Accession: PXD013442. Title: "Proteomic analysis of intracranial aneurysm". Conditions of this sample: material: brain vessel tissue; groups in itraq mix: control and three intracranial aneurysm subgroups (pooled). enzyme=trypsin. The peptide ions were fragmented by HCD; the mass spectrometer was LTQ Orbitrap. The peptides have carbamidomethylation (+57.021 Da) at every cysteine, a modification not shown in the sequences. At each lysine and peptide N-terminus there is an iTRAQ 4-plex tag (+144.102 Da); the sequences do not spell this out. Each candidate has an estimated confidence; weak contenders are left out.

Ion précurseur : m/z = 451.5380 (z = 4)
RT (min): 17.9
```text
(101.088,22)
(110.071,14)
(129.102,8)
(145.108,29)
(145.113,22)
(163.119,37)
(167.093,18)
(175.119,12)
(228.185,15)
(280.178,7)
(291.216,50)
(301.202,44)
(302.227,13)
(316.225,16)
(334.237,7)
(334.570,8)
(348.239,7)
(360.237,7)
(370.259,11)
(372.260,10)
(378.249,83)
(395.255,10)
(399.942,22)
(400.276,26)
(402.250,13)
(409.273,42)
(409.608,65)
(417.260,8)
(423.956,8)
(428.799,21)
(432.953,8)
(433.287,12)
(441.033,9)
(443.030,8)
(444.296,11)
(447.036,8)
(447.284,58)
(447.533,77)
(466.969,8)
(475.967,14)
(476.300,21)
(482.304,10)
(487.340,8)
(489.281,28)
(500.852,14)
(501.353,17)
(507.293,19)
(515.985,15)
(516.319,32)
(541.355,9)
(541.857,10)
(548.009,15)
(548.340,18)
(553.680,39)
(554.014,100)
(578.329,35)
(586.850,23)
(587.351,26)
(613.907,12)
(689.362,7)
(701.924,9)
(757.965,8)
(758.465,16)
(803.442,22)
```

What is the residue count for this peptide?
11 residues in total.

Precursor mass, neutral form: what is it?
Result 1802.123 Da; calc: (m/z − 1.00728) × 4.

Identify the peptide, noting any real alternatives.
LTKPKPQAESK
Certainty: near certain
Also possible: none close

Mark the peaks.
291.22 -> y1 +K; 378.25 -> y2 +S; 507.29 -> y3 +E; 578.33 -> y4 +A; 803.44 -> y6 +PQ; 586.85 -> y8(2+) +PK; 482.30 -> y9(3+) +K; 515.99 -> y10(3+) +T; 316.23 -> b3(2+) +LTK; 500.85 -> b5(2+) +PK; 334.24 -> b5(3+); 409.27 -> b7(3+) +PQ; 432.95 -> b8(3+) +A; 475.97 -> b9(3+) +E; 360.24 -> y2-H2O; 489.28 -> y3-H2O; 689.36 -> y5-NH3; 447.04 -> prec-H2O(4+); 447.28 -> prec-NH3(4+); 334.57 -> b5(3+)+i; 433.29 -> b8(3+)+i; 447.53 -> prec-NH3(4+)+i; 476.30 -> b9(3+)+i; 501.35 -> b5(2+)+i; 587.35 -> y8(2+)+i

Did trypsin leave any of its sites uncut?
Count: 0.

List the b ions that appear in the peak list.
b3, b5, b7, b8 and b9.